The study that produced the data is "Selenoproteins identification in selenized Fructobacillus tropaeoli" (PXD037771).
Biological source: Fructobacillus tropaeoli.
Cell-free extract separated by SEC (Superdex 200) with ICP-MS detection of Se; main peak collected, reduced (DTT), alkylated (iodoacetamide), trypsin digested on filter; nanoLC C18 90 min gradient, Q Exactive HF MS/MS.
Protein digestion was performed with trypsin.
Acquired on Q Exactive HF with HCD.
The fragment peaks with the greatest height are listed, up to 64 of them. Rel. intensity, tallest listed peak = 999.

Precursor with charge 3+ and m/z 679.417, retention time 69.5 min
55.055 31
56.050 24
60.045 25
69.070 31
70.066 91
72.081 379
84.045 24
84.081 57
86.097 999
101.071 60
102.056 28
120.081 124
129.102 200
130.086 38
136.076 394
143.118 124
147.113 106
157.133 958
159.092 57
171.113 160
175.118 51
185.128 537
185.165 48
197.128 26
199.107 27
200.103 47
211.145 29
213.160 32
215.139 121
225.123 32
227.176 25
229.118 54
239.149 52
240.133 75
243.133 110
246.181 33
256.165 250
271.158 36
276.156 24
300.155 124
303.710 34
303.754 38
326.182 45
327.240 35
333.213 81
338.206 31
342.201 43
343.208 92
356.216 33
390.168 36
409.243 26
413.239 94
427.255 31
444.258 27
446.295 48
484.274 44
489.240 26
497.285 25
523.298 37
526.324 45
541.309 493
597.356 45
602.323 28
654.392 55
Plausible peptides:
- AIAVELLAQKPLETILSVK [0.90]
Modified residues: none
Calculated mass: 2035.2293 Da
Share of listed intensity explained: 71%
Backbone bonds with an ion: 8 of 18
Neutral mass: 2035.229 Da
Annotation:
Imm-S: 60.045
Imm-P: 70.066
Imm-V: 72.081
Imm-E-H2O: 84.045
Imm-K-NH3: 84.081
Imm-L/I: 86.097
Imm-Q: 101.071
Imm-E: 102.056
y1-H2O+: 129.102
y1-NH3+: 130.086
int(AV-CO): 143.118
y1+: 147.113
a2+: 157.133
int(AV): 171.113
b2+: 185.128
int(AQ): 200.103
int(PL): 211.145
y4-NH3++: 215.139
int(EL-H2O): 225.123
int(LL): 227.176
int(VE): 229.118
int(EL): 243.133
y2+: 246.181
b3+: 256.165
int(AVE): 300.155
y3+: 333.213
int(ELL-H2O): 338.206
int(VEL): 342.201
int(ELL): 356.216
int(IAVE): 413.239
int(ELLA): 427.255
y4+: 446.295
b5+: 484.274
b6+: 597.356
Probable co-eluting peptide: VIM(ox)ELMDAVDSYIPTPAR/3 at m/z 679.67, with y1+ 175.118, b2+ 213.160, y3+ 343.208, y4+ 444.258, b4+ 489.240, y5+ 541.309, b5+ 602.323, y6+ 654.392